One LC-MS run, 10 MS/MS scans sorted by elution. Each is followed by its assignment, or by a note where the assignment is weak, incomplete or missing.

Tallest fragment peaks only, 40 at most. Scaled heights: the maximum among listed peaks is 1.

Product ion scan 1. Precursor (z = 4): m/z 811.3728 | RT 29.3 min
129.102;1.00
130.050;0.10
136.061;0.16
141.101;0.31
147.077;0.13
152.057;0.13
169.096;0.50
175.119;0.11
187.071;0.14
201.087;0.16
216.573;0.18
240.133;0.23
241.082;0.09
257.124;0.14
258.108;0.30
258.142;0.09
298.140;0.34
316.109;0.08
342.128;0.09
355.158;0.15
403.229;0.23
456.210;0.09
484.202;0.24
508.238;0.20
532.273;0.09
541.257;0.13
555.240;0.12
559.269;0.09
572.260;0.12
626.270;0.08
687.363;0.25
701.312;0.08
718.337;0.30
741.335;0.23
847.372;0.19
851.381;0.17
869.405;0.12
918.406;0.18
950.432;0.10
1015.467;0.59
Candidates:
- KAEETKPDEEMKDAPAEGEAAPAEGEEKQQ: 0.90
Calculated monoisotopic mass: 3241.4569 Da
Precursor mass error: +1.6 ppm
Observed mass: 3241.462 Da
Peak labels:
| m/z | ion |
|---|---|
| 147.077 | y1 |
| 403.229 | y3 |
| 532.273 | y4 |
| 718.337 | y6 |
| 847.372 | y7 |
| 918.406 | y8 |
| 1015.467 | y9 |
| 508.238 | y9++ |
| 559.269 | b5 |
| 687.363 | b6 |
| 950.432 | b17++ |
| 130.050 | y1-NH3 |
| 257.124 | y2-H2O |
| 258.108 | y2-NH3 |
| 701.312 | y6-NH3 |
| 541.257 | b5-H2O |
| 240.133 | APA internal |
| 298.140 | PAE internal |
| 342.128 | PDE internal |
| 355.158 | DAPA internal |
| 484.202 | PAEGE internal |
| 555.240 | PAEGEA internal |

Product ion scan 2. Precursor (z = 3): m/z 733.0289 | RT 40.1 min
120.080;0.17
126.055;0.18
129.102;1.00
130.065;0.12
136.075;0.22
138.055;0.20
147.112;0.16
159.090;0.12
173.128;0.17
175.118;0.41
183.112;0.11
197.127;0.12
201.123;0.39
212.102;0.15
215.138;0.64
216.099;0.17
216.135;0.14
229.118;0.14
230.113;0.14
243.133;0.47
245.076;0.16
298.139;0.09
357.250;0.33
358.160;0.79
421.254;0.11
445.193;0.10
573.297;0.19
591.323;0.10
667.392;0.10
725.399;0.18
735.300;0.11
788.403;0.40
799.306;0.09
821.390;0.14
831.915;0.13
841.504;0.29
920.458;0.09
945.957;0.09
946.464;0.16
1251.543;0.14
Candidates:
- LEDLSPSTHNM[Oxidation]DVPNVTRR: 0.60
Observed mass: 2196.065 Da
Peak labels:
| m/z | ion |
|---|---|
| 175.118 | y1 |
| 841.504 | y7 |
| 421.254 | y7++ |
| 920.458 | y16++ |
| 243.133 | b2 |
| 358.160 | b3 |
| 725.399 | y6-NH3 |
| 215.138 | a2 |
| 445.193 | EDLS internal |

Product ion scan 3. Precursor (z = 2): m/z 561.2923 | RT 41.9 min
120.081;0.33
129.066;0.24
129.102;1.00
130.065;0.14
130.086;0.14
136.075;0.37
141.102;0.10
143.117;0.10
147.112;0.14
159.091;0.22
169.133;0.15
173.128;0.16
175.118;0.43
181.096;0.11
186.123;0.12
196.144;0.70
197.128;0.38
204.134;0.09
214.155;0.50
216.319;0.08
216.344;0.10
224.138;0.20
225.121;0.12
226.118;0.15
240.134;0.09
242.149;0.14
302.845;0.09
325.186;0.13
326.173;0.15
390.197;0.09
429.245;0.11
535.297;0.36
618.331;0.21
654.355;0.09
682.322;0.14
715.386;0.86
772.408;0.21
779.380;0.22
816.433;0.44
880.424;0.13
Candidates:
- QITPM[Oxidation]GGFVR: 0.99
Calculated monoisotopic mass: 1120.5699 Da
Precursor mass error: +0.1 ppm
Observed mass: 1120.570 Da
Peak labels:
| m/z | ion |
|---|---|
| 175.118 | y1 |
| 535.297 | y5 |
| 682.322 | y6 |
| 779.380 | y7 |
| 390.197 | y7++ |
| 880.424 | y8 |
| 242.149 | b2 |
| 618.331 | y6-CH4SO |
| 715.386 | y7-CH4SO |
| 816.433 | y8-CH4SO |
| 224.138 | b2-H2O |
| 225.121 | b2-NH3 |
| 325.186 | b3-H2O |
| 326.173 | b3-NH3 |
| 214.155 | a2 |
| 120.081 | immonium F |

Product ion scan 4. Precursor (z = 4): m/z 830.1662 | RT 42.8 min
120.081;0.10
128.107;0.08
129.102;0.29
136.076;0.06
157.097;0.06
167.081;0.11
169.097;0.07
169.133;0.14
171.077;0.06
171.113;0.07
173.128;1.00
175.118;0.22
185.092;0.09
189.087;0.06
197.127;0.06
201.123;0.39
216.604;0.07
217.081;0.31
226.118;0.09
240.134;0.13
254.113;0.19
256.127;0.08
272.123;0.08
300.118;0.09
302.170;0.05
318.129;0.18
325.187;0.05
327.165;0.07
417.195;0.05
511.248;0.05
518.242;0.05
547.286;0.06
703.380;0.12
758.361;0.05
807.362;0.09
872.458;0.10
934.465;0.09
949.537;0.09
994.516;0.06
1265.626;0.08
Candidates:
- TVTDTPSSPAASTDSKASPFGGARPIDTAARER: 0.60
Observed mass: 3316.636 Da
Peak labels:
| m/z | ion |
|---|---|
| 175.118 | y1 |
| 703.380 | y6 |
| 201.123 | b2 |
| 302.170 | b3 |
| 417.195 | b4 |
| 518.242 | b5 |
| 173.128 | a2 |
| 240.134 | PAA internal |
| 254.113 | PSS-H2O internal |
| 256.127 | SPA internal |
| 272.123 | PSS internal |
| 300.118 | TDT-H2O internal |
| 318.129 | TDT internal |
| 327.165 | SPAA internal |
| 511.248 | PSSPAA internal |
| 120.081 | immonium F |

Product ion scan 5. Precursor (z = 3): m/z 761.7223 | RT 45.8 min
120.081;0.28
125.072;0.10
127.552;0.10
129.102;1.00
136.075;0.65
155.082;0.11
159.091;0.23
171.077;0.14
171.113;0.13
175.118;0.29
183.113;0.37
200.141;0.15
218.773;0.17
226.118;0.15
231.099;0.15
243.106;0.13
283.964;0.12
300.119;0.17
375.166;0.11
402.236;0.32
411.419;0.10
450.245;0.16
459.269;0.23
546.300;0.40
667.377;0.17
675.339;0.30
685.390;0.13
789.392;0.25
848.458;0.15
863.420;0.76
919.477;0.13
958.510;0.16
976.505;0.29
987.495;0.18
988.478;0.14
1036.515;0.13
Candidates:
- KVLADGTYATESALTSESAAAAR: 0.90
Calculated monoisotopic mass: 2282.1390 Da
Precursor mass error: +2.6 ppm
Observed mass: 2282.145 Da
Peak labels:
| m/z | ion |
|---|---|
| 175.118 | y1 |
| 459.269 | y5 |
| 546.300 | y6 |
| 675.339 | y7 |
| 863.420 | y9 |
| 976.505 | y10 |
| 685.390 | b7 |
| 848.458 | b8 |
| 919.477 | b9 |
| 958.510 | y10-H2O |
| 667.377 | b7-H2O |
| 231.099 | TE internal |
| 136.075 | immonium Y |

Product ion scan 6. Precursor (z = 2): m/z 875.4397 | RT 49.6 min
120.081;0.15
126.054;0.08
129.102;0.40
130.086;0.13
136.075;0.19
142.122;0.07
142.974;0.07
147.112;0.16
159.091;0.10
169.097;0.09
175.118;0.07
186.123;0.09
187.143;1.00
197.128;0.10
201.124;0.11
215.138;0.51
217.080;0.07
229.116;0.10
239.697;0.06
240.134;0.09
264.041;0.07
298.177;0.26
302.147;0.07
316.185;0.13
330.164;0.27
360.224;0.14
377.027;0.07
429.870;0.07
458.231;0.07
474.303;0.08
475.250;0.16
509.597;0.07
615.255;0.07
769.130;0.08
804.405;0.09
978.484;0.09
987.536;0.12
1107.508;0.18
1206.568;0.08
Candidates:
- TITLDVESSDTIDNVK: 0.99
Calculated monoisotopic mass: 1748.8680 Da
Precursor mass error: -1.8 ppm
Observed mass: 1748.865 Da
Peak labels:
| m/z | ion |
|---|---|
| 147.112 | y1 |
| 360.224 | y3 |
| 475.250 | y4 |
| 804.405 | y7 |
| 978.484 | y9 |
| 1107.508 | y10 |
| 1206.568 | y11 |
| 215.138 | b2 |
| 316.185 | b3 |
| 129.102 | y1-H2O |
| 130.086 | y1-NH3 |
| 197.128 | b2-H2O |
| 298.177 | b3-H2O |
| 187.143 | a2 |
| 201.124 | LD-CO internal |
| 217.080 | ES internal |
| 229.116 | LD internal |
| 330.164 | TLD internal |

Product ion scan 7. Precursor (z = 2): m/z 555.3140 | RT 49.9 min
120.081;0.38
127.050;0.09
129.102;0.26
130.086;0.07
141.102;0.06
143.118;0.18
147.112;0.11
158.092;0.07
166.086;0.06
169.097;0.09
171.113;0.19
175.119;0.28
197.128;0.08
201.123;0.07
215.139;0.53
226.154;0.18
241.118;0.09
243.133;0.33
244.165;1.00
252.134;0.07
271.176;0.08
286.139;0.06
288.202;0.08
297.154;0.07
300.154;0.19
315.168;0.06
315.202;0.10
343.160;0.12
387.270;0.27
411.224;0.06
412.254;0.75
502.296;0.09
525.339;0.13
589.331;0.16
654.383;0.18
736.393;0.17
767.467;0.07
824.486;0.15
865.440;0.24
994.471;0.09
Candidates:
- GDLGIEIPAPK: 0.99
Calculated monoisotopic mass: 1108.6128 Da
Precursor mass error: +0.6 ppm
Observed mass: 1108.613 Da
Peak labels:
| m/z | ion |
|---|---|
| 147.112 | y1 |
| 244.165 | y2 |
| 315.202 | y3 |
| 412.254 | y4 |
| 525.339 | y5 |
| 654.383 | y6 |
| 767.467 | y7 |
| 824.486 | y8 |
| 286.139 | b3 |
| 343.160 | b4 |
| 129.102 | y1-H2O |
| 130.086 | y1-NH3 |
| 226.154 | y2-H2O |
| 315.168 | a4 |
| 300.154 | GIE internal |
| 411.224 | EIPA internal |

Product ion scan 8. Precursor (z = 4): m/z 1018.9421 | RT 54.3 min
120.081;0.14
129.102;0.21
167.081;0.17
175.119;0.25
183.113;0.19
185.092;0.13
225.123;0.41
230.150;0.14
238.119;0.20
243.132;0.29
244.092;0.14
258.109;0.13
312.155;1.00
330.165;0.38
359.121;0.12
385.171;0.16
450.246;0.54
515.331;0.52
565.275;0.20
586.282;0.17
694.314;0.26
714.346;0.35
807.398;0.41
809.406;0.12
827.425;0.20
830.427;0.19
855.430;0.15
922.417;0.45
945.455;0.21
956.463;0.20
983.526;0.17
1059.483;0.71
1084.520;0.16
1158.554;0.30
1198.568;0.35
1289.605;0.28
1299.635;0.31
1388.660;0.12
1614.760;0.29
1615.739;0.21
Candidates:
- KNEDVQLEGANPSAEGGDEDAGGEGEEVMVHDIEDQFR: 0.90
Calculated monoisotopic mass: 4071.7512 Da
Precursor mass error: -2.9 ppm
Observed mass: 4071.739 Da
Peak labels:
| m/z | ion |
|---|---|
| 175.119 | y1 |
| 450.246 | y3 |
| 565.275 | y4 |
| 694.314 | y5 |
| 807.398 | y6 |
| 922.417 | y7 |
| 1059.483 | y8 |
| 1158.554 | y9 |
| 1388.660 | y11 |
| 586.282 | b5 |
| 714.346 | b6 |
| 827.425 | b7 |
| 956.463 | b8 |
| 1084.520 | b10 |
| 1198.568 | b11 |
| 809.406 | b7-H2O |
| 167.081 | PS-H2O internal |
| 185.092 | PS internal |
| 225.123 | LE-H2O internal |
| 243.132 | LE internal |
| 244.092 | NE internal |
| 258.109 | EGA internal |
| 359.121 | NED internal |
| 385.171 | PSAE internal |
| 120.081 | immonium F |

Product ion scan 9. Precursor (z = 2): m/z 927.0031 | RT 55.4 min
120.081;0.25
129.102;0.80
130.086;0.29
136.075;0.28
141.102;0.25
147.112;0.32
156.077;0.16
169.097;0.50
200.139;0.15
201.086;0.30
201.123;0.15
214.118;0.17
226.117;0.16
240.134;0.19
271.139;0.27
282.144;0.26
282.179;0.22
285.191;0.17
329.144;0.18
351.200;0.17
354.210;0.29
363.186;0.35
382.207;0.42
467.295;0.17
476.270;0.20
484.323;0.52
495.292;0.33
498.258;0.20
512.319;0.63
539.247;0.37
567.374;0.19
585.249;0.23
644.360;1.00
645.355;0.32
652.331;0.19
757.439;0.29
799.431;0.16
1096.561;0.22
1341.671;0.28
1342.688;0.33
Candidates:
- KGVNLPGTDVDLPALSEK: 0.90
Calculated monoisotopic mass: 1851.9942 Da
Precursor mass error: -1.4 ppm
Observed mass: 1851.992 Da
Peak labels:
| m/z | ion |
|---|---|
| 147.112 | y1 |
| 363.186 | y3 |
| 476.270 | y4 |
| 644.360 | y6 |
| 757.439 | y7 |
| 1341.671 | y13 |
| 285.191 | b3 |
| 512.319 | b5 |
| 1096.561 | b11 |
| 129.102 | y1-H2O |
| 130.086 | y1-NH3 |
| 169.097 | b2-NH3 |
| 382.207 | b4-NH3 |
| 495.292 | b5-NH3 |
| 484.323 | a5 |
| 201.123 | LS internal |
| 214.118 | VN internal |
| 271.139 | GVN internal |
| 282.179 | LPA internal |
| 585.249 | PGTDVD internal |

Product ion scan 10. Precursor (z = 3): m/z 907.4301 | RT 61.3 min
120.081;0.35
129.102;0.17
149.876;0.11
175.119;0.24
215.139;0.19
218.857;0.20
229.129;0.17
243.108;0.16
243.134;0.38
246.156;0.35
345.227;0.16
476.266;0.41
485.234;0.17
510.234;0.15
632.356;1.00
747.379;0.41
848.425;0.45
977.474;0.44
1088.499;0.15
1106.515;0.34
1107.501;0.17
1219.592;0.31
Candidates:
- IENQQGVNNFDEILEETDGVMVAR: 0.99
Calculated monoisotopic mass: 2719.2759 Da
Precursor mass error: -2.7 ppm
Observed mass: 2719.268 Da
Peak labels:
| m/z | ion |
|---|---|
| 175.119 | y1 |
| 246.156 | y2 |
| 345.227 | y3 |
| 476.266 | y4 |
| 632.356 | y6 |
| 747.379 | y7 |
| 848.425 | y8 |
| 977.474 | y9 |
| 1106.515 | y10 |
| 1219.592 | y11 |
| 243.134 | b2 |
| 485.234 | b4 |
| 229.129 | y2-NH3 |
| 1088.499 | y10-H2O |
| 215.139 | a2 |
| 243.108 | NQ internal |
| 120.081 | immonium F |

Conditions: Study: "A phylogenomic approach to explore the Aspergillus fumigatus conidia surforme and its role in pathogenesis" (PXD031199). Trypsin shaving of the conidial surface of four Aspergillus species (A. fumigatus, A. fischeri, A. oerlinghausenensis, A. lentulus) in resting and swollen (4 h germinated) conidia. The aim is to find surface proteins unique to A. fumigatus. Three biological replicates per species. The sample: material: conidial surface peptides (trypsin shaving); medium: potato dextrose agar. Protein digestion was performed with trypsin. The data come from Q Exactive HF.